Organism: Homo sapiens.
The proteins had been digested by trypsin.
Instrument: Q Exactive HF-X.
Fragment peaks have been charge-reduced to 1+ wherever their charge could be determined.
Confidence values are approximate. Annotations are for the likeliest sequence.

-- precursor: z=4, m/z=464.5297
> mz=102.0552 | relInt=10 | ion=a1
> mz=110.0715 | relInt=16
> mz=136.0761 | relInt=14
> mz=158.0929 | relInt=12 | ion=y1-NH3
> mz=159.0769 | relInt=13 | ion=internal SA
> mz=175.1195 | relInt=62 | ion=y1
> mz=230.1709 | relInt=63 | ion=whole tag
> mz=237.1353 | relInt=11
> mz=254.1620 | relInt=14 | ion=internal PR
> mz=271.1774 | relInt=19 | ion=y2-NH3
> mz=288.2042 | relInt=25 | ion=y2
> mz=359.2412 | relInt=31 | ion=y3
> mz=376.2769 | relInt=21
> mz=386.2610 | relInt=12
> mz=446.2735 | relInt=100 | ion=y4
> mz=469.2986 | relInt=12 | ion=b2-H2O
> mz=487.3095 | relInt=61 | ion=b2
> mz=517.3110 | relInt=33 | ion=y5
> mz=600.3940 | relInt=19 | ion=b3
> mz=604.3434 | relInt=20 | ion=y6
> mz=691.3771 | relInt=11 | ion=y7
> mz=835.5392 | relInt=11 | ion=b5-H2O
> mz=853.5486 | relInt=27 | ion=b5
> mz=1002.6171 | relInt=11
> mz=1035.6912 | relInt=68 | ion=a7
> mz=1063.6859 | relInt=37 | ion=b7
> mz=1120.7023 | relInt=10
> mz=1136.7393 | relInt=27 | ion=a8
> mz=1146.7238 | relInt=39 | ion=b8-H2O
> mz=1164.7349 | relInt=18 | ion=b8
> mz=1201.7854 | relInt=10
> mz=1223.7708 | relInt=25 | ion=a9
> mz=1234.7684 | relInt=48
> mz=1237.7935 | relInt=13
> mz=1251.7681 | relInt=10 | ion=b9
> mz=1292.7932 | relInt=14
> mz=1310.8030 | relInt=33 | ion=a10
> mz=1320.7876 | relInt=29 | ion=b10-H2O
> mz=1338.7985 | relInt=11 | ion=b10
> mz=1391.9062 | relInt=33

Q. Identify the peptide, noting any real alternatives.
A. EK(tmt)LPRPLTSSASAIR - 0.99

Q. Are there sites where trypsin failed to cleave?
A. Yes: after K2 (1 in all).

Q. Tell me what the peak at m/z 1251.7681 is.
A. What appears at m/z 1251.7681 is b9, namely the first 9 residues (EKLPRPLTS), charge 1+.

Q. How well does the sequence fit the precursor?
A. That is an error of +0.4 ppm, since the calculated m/z is 464.5295.

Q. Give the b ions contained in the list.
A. b2, b3, b5, b7, b8, b9 and b10.